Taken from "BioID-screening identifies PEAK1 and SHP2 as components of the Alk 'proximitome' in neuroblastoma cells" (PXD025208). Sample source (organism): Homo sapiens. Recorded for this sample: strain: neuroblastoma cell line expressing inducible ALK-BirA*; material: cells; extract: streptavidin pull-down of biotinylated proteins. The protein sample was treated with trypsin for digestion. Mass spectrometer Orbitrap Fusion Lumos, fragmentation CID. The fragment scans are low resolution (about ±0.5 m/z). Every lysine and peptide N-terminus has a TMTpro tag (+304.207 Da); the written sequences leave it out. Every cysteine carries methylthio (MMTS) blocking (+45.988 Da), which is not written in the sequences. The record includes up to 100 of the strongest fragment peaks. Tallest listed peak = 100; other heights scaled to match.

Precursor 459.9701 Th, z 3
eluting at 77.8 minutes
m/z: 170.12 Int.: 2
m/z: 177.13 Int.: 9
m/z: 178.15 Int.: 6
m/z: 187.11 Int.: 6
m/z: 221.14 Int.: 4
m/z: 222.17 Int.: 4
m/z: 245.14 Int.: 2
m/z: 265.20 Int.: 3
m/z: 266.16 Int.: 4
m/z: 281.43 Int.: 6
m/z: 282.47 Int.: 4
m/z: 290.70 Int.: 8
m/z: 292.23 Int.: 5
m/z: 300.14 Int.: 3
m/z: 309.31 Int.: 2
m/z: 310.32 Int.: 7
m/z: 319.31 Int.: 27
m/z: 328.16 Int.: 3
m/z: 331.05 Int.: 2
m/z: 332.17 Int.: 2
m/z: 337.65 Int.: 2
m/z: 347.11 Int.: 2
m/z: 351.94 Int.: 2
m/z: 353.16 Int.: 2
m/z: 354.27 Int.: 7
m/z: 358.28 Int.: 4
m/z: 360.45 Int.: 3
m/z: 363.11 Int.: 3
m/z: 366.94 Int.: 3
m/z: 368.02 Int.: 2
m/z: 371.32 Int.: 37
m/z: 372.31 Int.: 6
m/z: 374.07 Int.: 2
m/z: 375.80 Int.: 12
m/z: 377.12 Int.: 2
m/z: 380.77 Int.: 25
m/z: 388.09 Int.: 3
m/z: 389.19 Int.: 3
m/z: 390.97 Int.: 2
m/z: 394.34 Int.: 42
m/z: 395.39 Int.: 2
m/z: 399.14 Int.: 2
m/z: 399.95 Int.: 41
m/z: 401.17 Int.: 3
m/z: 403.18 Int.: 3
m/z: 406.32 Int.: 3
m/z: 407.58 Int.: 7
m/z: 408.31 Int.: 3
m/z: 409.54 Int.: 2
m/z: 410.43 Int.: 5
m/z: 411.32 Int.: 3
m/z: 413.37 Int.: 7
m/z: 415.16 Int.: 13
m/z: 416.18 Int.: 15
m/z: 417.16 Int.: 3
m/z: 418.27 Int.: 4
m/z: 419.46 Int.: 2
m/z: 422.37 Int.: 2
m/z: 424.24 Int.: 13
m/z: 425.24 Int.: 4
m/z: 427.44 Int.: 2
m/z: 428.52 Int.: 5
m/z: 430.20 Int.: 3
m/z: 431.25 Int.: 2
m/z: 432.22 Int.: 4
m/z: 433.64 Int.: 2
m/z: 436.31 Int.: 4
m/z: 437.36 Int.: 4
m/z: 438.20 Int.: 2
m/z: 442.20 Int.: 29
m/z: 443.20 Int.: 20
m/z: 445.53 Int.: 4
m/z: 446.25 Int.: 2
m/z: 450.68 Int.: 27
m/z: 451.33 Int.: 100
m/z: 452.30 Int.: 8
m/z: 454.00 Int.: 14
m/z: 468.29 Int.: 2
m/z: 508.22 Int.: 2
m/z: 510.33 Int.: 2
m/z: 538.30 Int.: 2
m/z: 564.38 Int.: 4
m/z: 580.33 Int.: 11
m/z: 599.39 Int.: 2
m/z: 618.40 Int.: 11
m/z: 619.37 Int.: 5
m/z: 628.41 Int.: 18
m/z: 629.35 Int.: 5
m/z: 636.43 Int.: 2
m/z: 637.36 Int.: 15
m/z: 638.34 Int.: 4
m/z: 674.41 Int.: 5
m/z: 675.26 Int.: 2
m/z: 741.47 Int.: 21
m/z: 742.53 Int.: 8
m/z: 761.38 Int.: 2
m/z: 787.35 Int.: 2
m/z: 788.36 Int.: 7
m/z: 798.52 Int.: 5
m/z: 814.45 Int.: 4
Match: LPILGEK (strong); alternatively LPLLGEK (very weak)
The I/L forms fit the peaks equally well.
Calculated monoisotopic mass: 1376.8888 Da | Order not shown by the fragments: P2-I3
Marked peaks, assuming the first:
  290.70 y2++
  319.31 y3++
  371.32 b4++
  375.80 y4++
  399.95 b5++
  418.27 b1+
  451.33 y1+
  452.30 y1+ M+1
  454.00 parent-H2O+++
  580.33 y2+
  628.41 b3+
  629.35 b3+ M+1
  637.36 y3+
  638.34 y3+ M+1
  741.47 b4+
  742.53 b4+ M+1
  798.52 b5+